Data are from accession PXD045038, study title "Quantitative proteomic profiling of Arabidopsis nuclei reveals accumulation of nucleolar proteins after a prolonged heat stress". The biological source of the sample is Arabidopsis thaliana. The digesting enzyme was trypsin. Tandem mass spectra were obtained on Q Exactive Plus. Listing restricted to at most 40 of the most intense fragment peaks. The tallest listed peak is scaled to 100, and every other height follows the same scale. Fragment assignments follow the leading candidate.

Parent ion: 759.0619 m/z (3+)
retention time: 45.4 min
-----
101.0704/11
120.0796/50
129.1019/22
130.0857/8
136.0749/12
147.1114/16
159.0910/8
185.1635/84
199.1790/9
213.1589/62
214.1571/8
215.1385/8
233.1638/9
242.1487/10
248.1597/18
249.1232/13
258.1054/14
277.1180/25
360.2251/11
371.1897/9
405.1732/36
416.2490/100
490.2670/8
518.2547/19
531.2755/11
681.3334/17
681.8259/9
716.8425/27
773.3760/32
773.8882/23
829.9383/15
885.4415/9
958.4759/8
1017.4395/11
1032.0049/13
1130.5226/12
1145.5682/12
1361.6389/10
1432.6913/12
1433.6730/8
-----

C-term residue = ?
Lysine, K.

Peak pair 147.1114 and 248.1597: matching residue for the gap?
They sit 101.0483 apart, and that matches threonine (T) (residue mass 101.0477).

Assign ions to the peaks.
y4 416.2490, a2 185.1635, b2 213.1589, Imm-F 120.0796, internal-FEQ 405.1732, y15++ 773.3760, y14++ 716.8425, internal-FE 277.1180, y1-H2O 129.1019, internal-LFEQ 518.2547, y2 248.1597, y13++ 681.3334, y1 147.1114, y16++ 829.9383, internal-EQ 258.1054, internal-FE-CO 249.1232, y19++ 1032.0049, y11 1145.5682, y14 1432.6913, b3 360.2251, y5 531.2755, Imm-Q 101.0704, internal-QI 242.1487, y13 1361.6389, y17-NH3++ 885.4415, internal-EQI 371.1897, y18++ 958.4759, y1-NH3 130.0857

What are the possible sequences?
VLFEQIIASEGDNSLKDPATK
Estimated probability: 0.99

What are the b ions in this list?
b2 and b3.

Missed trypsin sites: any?
Missed cleavage count: 1; located after K16.

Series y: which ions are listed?
y1, y2, y4, y5, y11, y13, y14, y15, y16, y18 and y19.